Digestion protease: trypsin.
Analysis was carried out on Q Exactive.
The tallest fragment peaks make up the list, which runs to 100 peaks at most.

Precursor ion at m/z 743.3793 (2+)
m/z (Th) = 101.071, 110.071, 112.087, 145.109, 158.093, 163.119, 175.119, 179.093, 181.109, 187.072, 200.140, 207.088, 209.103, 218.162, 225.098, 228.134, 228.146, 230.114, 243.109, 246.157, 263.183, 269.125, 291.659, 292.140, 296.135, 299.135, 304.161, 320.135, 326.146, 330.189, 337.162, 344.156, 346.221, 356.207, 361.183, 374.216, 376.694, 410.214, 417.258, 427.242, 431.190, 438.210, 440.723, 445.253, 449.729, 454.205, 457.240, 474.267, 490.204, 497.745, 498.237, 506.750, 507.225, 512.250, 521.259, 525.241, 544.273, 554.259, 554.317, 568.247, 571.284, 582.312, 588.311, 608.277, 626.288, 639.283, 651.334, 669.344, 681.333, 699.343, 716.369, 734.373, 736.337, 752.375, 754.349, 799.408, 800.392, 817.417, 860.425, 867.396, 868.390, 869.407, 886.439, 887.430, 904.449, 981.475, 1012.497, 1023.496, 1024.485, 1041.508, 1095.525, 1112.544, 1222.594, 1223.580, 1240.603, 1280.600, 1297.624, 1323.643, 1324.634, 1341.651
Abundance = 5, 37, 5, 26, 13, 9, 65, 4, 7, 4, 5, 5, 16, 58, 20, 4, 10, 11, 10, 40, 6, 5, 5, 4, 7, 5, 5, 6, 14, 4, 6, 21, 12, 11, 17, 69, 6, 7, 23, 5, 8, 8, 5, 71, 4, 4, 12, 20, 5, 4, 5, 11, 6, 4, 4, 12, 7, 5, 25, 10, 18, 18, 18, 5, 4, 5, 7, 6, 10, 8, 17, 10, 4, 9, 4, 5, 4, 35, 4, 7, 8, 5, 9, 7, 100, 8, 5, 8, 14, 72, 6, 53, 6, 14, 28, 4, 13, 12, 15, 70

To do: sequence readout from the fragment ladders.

The neutral mass of the precursor (m/z 743.3793, 2+) is 1484.744 Da.

The y series is read from the C-terminus and starts from water plus a proton (19.018):
y1 175.119: +156.101 = R
y2 304.161: +129.042 = E
y3 361.183: +57.022 = G
y4 474.267: +113.084 = L/I
y5 588.311: +114.044 = N
y6 716.369: +128.058 = Q
y7 817.417: +101.048 = T
y8 904.449: +87.032 = S
y9 1041.508: +137.059 = H
y10 1112.544: +71.036 = A
y11 1240.603: +128.059 = Q
Mass difference, last y ion to MH+: 245.15 = T with the terminal +144.10

b series, read from the N-terminus, beginning at a proton (1.007):
b1 246.157: +245.150 = T with the terminal +144.10
b2 374.216: +128.059 = Q
b3 445.253: +71.037 = A
b4 582.312: +137.059 = H
b5 669.344: +87.032 = S
b(n) 1012.497: +343.153 = an unresolved gap

The peptide assignment is (+144.10)-TQAHSTQNLGER, for which the calculated mass is 1484.745 Da. The masses do not tell L from I, so that choice is not read from the ladders.

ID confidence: 99%
Peaks accounted for: {"imm. Q": 101.071, "imm. H": 110.071, "imm. R-NH3": 112.087, "tag ion": 145.109, "y1-NH3+": 158.093, "y1+": 175.119, "AH-CO internal": 181.109, "GE internal": 187.072, "NL-CO internal": 200.140, "HS-H2O internal": 207.088, "AH internal": 209.103, "a1+": 218.162, "HS internal": 225.098, "NL internal": 228.134, "TQ internal": 230.114, "QN internal": 243.109, "b1+": 246.157, "AHS internal": 296.135, "y2+": 304.161, "HST internal": 326.146, "QAH internal": 337.162, "y3-NH3+": 344.156, "a2+": 346.221, "b2-H2O+": 356.207, "y3+": 361.183, "b2+": 374.216, "b6-H2O++": 376.694, "a3+": 417.258, "b3-H2O+": 427.242, "STQN internal": 431.190, "b7-H2O++": 440.723, "b3+": 445.253, "b7++": 449.729, "HSTQ internal": 454.205, "y4-NH3+": 457.240, "y4+": 474.267, "b8-H2O++": 497.745, "b8-NH3++": 498.237, "b8++": 506.750, "y9-H2O++": 512.250, "y9++": 521.259, "a4+": 554.317, "y5-NH3+": 571.284, "b4+": 582.312, "y5+": 588.311, "b5-H2O+": 651.334, "b5+": 669.344, "y6-NH3+": 699.343, "y6+": 716.369, "prec-H2O++": 734.373, "b6-H2O+": 752.375, "y7-H2O+": 799.408, "y7-NH3+": 800.392, "y7+": 817.417, "y8-H2O+": 886.439, "y8-NH3+": 887.430, "y8+": 904.449, "b8+": 1012.497, "y9-H2O+": 1023.496, "y9-NH3+": 1024.485, "y9+": 1041.508, "y10-NH3+": 1095.525, "y10+": 1112.544, "y11-H2O+": 1222.594, "y11-NH3+": 1223.580, "y11+": 1240.603}